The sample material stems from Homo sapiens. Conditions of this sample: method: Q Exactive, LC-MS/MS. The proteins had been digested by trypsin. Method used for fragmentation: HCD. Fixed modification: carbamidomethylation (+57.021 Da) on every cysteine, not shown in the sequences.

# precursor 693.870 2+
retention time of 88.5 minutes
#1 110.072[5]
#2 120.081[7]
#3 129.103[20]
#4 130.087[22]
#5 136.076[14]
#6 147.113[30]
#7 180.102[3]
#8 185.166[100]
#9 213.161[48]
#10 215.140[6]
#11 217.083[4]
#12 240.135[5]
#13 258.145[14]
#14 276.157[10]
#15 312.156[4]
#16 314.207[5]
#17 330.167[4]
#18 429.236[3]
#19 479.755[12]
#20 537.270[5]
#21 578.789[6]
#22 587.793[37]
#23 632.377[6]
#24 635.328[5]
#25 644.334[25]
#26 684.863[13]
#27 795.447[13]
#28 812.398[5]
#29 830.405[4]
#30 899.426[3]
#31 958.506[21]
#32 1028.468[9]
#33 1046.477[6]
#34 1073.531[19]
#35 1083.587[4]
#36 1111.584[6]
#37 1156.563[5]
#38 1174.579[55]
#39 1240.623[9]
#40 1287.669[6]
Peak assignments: y1 +K at 147.11; y2 +E at 276.16; y5 +RSL at 632.38; y6 +Y at 795.45; y7 +Y at 958.51; y7++ at 479.76; y8 +D at 1073.53; y8++ at 537.27; y9 +T at 1174.58; y9++ at 587.79; y10 +L at 1287.67; y10++ at 644.33; b2 +VL at 213.16; b3 +T at 314.21; b4 +D at 429.24; b9 at 1111.58; b10 +E at 1240.62; y1-H2O at 129.10; y1-NH3 at 130.09; y2-H2O at 258.15; y9-H2O at 1156.56; y9-H2O++ at 578.79; y10-H2O++ at 635.33; a2 at 185.17; a9 at 1083.59; prec-H2O++ at 684.86; internal-LT at 215.14; internal-TD at 217.08; internal-LTD-H2O at 312.16; internal-LTD at 330.17; imm(Y) at 136.08
Ranked matches: {"VLTDYYRSLEK": "very high"}
PTMs: none; Chemical formula: C63H99N15O20; Protein match: Bifunctional 3'-phosphoadenosine 5'-phosphosulfate synthase 2 (PAPSS2, O95340); Protein positions: 603-613; Protein's organism: Homo sapiens; Observed mass: 1385.725 Da